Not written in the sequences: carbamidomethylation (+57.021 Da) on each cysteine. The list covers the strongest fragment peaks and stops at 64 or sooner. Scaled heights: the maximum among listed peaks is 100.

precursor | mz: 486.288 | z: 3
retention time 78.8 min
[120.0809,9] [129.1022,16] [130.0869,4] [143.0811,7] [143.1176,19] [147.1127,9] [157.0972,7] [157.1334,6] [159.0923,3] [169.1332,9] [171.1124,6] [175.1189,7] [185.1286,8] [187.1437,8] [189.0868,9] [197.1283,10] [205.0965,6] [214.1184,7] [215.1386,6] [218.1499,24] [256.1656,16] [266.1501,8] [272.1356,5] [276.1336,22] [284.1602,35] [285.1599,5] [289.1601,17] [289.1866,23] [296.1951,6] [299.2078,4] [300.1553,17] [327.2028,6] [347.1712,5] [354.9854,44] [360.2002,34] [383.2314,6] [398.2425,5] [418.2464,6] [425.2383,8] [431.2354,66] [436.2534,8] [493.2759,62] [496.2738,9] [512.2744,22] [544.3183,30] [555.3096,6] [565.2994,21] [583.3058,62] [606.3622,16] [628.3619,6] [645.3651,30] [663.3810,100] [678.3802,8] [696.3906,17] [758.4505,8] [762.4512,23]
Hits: {"STIAAALALTLAAGGR": "99%"}
Formula: C63H113N19O20
Calculated monoisotopic mass: 1455.8409 Da
Explained intensity: 30%
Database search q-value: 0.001
Organism: Mycobacterium tuberculosis
Measured neutral mass: 1455.842 Da
Order taken from the database: S1-T2, I3-L7
Ion assignments: 175.1189: y(1) | 289.1601: y(3) | 360.2002: y(4) | 431.2354: y(5) | 544.3183: y(6) | 645.3651: y(7) | 758.4505: y(8) | 189.0868: b(2) | 628.3619: b(7) | 272.1356: y(3)-NH3 | 284.1602: b(3)-H2O | 214.1184: AAA internal | 256.1656: IAA internal | 327.2028: IAAA internal | 285.1599: b(3)-H2O isotope

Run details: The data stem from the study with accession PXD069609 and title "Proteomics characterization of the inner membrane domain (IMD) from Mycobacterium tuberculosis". The sample material stems from Mycobacterium tuberculosis TBR27. Experimental condition: material: inner membrane domain fraction; medium: Middlebrook 7H9 with OADC. Proteolytic enzyme: trypsin. Data were collected on Q Exactive.